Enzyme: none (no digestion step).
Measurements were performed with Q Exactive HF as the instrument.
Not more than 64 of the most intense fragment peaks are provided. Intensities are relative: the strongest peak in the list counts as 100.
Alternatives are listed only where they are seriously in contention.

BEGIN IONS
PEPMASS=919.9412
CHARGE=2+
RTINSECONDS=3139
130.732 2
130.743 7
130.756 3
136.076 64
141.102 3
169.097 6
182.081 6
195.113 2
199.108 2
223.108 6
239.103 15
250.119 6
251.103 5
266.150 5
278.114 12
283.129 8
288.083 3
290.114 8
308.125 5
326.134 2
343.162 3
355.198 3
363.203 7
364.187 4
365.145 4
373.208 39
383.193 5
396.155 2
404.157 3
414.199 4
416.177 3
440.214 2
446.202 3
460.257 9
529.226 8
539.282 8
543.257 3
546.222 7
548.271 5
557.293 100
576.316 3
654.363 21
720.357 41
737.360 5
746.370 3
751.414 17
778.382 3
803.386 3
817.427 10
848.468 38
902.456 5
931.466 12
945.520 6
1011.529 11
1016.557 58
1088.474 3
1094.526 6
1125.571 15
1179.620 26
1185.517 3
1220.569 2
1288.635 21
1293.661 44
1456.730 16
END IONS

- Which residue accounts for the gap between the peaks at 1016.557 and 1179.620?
  The gap amounts to 163.063; the matching residue is tyrosine (Y) at residue mass 163.063.

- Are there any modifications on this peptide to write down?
  No, none to report.

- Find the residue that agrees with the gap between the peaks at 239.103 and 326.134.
  The peaks are 87.031 apart, matching serine (S) with residue mass 87.032.

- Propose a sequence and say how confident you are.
  APPPPPPPPPAYNYGSYG, confident, 99%

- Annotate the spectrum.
  136.08 → immonium Y
141.10 → a2
169.10 → b2
195.11 → int. PP
223.11 → int. SY-28
239.10 → y2
250.12 → int. YN-28
251.10 → int. SY
266.15 → b3
278.11 → int. YN
308.13 → y3-18
326.13 → y3
363.20 → b4
365.15 → y4-18
446.20 → int. PAYN
460.26 → b5
543.26 → int. PPAYN
546.22 → y5
654.36 → b7
751.41 → b8
848.47 → b9
945.52 → b10
1016.56 → b11
1088.47 → y10
1179.62 → b12
1185.52 → y11
1293.66 → b13
1456.73 → b14

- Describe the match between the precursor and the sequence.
  Expected m/z 919.9410; deviation +0.2 ppm.

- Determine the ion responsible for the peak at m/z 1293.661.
  Peak at m/z 1293.661, assigned b13: the first 13 residues (APPPPPPPPPAYN), charge 1+.

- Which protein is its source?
  Heterogeneous nuclear ribonucleoprotein U-like protein 1 (HNRNPUL1, Q9BUJ2), residues 773 to 790.